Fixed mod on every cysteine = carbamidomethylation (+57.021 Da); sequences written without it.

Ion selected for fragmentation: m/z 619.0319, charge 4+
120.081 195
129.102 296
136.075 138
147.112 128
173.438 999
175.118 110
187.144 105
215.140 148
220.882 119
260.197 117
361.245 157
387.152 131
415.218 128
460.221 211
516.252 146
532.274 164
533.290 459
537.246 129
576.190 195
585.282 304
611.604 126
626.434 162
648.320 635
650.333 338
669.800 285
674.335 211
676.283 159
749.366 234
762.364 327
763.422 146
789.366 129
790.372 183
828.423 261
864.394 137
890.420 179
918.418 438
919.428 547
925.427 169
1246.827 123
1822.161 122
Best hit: KCFTLLCYHDPSSDTDGDTLK
Estimated confidence: 99%
PTMs: only the fixed ones
Chemical formula: C105H161N27O38S2
Calculated mass: 2472.0937 Da
Error: +1.9 ppm
Intensity explained: 40%
Backbone bonds with an ion: 11 of 20
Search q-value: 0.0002
Protein match: HAUS augmin-like complex subunit 4 (Haus4, Q8BFT2)
Location: 175-195
Precursor neutral mass: 2472.098 Da
Explained peaks: immonium F 120.081; y1-H2O 129.102; immonium Y 136.075; y1 147.112; y2 260.197; y3 361.245; DPSS internal 387.152; y5 533.290; b4 537.246; CYHD internal 576.190; y6 648.320; b5 650.333; b10(2+) 669.800; y7 749.366; b6 763.422; y8 864.394

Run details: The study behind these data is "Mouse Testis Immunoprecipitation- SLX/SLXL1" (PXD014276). The sample is from Mus musculus. Experimental condition: material: testis lysate; treatment: SLX/SLXL1 antibody immunoprecipitation. For digestion, trypsin was used. Frag. method: HCD.